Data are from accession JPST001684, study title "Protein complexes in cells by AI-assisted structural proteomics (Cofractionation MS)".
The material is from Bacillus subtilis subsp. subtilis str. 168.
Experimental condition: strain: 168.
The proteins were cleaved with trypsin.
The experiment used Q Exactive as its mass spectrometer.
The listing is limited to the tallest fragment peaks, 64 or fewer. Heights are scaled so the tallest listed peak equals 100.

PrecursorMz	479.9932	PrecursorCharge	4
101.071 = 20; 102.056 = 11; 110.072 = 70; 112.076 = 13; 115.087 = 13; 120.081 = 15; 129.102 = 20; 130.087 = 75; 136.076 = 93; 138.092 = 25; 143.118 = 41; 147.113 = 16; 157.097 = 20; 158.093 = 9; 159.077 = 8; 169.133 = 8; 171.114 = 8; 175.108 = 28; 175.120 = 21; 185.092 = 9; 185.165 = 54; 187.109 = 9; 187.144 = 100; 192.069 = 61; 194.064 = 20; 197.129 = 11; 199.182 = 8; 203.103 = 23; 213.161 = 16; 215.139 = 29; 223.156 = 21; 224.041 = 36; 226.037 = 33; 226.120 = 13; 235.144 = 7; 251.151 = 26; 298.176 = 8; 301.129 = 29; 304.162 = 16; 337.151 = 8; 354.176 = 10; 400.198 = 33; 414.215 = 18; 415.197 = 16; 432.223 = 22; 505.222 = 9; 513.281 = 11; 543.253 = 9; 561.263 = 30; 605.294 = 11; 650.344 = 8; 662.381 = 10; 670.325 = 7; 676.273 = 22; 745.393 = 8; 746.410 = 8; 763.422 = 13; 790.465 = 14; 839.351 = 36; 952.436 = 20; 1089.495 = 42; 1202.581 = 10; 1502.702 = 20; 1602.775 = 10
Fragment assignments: y(1) +R at 175.120, y(2) +E at 304.162, y(3) +Q at 432.223, y(4) +E at 561.263, y(6) +YD at 839.351, y(7) +I at 952.436, y(8) +H at 1089.495, y(9) +I at 1202.581, y(10)++ +H at 670.325, y(11) +Y at 1502.702, b(2) +TT at 203.103, y(1)-NH3 at 158.093, y(3)-H2O at 414.215, y(3)-NH3 at 415.197, y(4)-H2O at 543.253, b(2)-H2O at 185.092, b(3)-H2O at 298.176, a(2) at 175.108, int. VYH at 400.198, int. IVYH at 513.281, immonium Q at 101.071, immonium E at 102.056, immonium H at 110.072, immonium Y at 136.076
ID: TTIVYHIHIYDEQER, confident, 99%
Formula: C86H129N23O27; Precursor mass error: +0.5 ppm; Intensity explained: 40%; Bond coverage: 11 of 14; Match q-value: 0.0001; From protein: Putative esterase ComA2 (yuxO, P14205); Taxon: Bacillus subtilis; Order not fixed by the main ion series: I3-V4, Y10-D11